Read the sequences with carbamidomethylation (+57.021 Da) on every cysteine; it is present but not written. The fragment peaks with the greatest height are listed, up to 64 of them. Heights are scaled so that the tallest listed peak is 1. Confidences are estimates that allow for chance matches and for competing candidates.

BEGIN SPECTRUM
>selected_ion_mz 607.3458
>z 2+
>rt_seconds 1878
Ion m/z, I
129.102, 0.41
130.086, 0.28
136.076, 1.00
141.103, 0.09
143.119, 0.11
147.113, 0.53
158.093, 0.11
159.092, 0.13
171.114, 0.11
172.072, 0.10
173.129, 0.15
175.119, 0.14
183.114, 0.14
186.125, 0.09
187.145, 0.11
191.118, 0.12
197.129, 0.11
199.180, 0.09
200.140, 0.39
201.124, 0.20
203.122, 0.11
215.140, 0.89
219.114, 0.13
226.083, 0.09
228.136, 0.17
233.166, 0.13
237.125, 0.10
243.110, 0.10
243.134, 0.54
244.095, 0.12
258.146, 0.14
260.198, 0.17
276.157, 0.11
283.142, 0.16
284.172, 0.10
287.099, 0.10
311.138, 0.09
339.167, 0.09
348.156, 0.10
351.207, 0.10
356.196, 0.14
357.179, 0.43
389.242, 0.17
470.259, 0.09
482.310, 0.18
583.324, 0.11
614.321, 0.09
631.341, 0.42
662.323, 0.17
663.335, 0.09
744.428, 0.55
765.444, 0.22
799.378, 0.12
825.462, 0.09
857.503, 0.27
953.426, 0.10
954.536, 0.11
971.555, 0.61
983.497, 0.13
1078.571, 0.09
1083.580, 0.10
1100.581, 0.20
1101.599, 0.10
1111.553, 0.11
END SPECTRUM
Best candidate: LENLLNQIEK - very high
PTMs: none
Theoretical neutral mass: 1212.6714 Da
Precursor error: +4.6 ppm
Backbone bonds with an ion: 8 of 9
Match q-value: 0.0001
Measured neutral mass: 1212.677 Da
Order not shown by the fragments: N6-Q7
Identified fragments:
ion	m/z
y(1)	147.113
y(2)	276.157
y(3)	389.242
y(5)	631.341
y(6)	744.428
y(7)	857.503
y(8)	971.555
y(9)	1100.581
b(2)	243.134
b(3)	357.179
b(4)	470.259
b(7)	825.462
y(1)-H2O	129.102
y(1)-NH3	130.086
y(2)-H2O	258.146
y(5)-NH3	614.321
y(8)-NH3	954.536
y(9)-NH3	1083.580
b(3)-H2O	339.167
a(2)	215.140
internal NL-CO	200.140
internal EN-H2O	226.083
internal NL	228.136
internal NQ	243.110
internal EN	244.095
internal LNQ	356.196

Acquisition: Experimental condition: organism: Plasmodium falciparum; strain: NF54; extract: streptavidin pull-down of biotinylated proteins; method: nanoLC-MS/MS Orbitrap Exploris 480 DDA positive mode. Digested with trypsin. These are HCD spectra.